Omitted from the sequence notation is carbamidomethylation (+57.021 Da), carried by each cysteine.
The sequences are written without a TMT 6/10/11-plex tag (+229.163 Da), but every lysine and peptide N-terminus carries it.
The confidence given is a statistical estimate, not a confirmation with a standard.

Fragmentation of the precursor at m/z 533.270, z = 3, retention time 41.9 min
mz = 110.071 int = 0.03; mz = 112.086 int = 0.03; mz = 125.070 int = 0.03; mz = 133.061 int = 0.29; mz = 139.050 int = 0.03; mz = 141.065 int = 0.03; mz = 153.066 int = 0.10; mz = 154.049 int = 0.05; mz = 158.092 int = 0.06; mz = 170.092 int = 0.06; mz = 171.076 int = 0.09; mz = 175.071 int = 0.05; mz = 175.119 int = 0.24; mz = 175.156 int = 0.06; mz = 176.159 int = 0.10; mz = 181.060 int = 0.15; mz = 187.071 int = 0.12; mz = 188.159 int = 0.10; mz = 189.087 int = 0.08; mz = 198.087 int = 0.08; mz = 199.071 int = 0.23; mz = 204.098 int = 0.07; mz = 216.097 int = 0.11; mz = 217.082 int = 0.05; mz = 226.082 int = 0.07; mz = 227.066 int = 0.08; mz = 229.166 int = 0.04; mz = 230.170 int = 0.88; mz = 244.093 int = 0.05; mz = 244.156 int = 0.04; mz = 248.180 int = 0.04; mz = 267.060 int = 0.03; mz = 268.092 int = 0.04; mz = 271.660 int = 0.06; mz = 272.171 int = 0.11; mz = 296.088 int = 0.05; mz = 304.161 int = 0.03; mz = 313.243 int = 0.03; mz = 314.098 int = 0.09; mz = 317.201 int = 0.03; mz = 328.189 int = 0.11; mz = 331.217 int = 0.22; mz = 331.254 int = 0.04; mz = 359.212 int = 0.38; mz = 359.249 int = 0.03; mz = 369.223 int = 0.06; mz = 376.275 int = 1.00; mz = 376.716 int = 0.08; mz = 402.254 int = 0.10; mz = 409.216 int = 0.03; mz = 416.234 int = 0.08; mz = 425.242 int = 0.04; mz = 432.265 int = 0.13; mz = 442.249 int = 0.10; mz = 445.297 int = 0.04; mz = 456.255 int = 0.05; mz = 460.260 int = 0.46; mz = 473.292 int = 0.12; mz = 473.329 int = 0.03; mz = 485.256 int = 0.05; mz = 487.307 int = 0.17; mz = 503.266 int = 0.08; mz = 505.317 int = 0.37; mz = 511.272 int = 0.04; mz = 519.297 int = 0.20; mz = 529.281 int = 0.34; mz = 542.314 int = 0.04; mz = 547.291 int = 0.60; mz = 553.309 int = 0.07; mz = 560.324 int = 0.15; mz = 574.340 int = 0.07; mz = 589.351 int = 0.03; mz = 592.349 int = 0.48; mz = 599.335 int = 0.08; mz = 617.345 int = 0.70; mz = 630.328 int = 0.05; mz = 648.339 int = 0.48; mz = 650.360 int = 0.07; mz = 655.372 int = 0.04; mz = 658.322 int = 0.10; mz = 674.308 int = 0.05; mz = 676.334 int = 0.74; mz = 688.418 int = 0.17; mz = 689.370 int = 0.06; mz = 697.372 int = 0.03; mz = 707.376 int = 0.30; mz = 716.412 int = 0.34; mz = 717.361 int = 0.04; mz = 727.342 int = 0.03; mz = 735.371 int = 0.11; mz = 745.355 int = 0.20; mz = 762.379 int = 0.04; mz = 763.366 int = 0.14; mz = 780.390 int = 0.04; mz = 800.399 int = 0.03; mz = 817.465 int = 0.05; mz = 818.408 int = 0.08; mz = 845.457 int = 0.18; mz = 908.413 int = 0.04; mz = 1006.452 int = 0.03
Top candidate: ETSESQDSEK, 0.99
Theoretical neutral mass: 1596.7885 Da
Explained intensity: 60%
Cleavages seen: 9 of 9
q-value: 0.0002
Organism: Homo sapiens
Peak annotations: 171.08 internal TS-H2O; 189.09 internal TS; 198.09 internal SQ-H2O; 199.07 internal SE-H2O; 216.10 internal SQ; 217.08 internal SE; 230.17 cleaved tag; 244.09 internal QD; 244.16 y(2)-H2O(2+); 331.22 a(1); 359.21 b(1); 359.25 y(1)-NH3; 376.28 y(1); 409.22 y(5)-H2O(2+); 432.27 a(2); 442.25 b(2)-H2O; 460.26 b(2); 487.31 y(2)-H2O; 505.32 y(2); 519.30 a(3); 529.28 b(3)-H2O; 547.29 b(3); 574.34 y(3)-H2O; 592.35 y(3); 648.34 a(4); 658.32 b(4)-H2O; 676.33 b(4); 689.37 y(4)-H2O; 707.38 y(4); 735.37 a(5); 745.36 b(5)-H2O; 763.37 b(5); 818.41 y(5)-NH3; 1006.45 b(7)

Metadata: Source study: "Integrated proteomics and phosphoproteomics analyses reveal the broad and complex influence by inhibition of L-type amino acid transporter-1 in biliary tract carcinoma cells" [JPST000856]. Sampled organism(s): Homo sapiens. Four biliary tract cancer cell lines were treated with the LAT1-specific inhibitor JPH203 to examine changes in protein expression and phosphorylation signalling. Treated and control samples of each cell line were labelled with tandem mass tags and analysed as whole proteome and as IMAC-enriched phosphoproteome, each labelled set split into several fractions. Experimental condition: strain: KKU-213; material: biliary tract cancer cells; extract: whole proteome. Enzyme used for proteolysis: trypsin. Analysis was carried out on Q Exactive.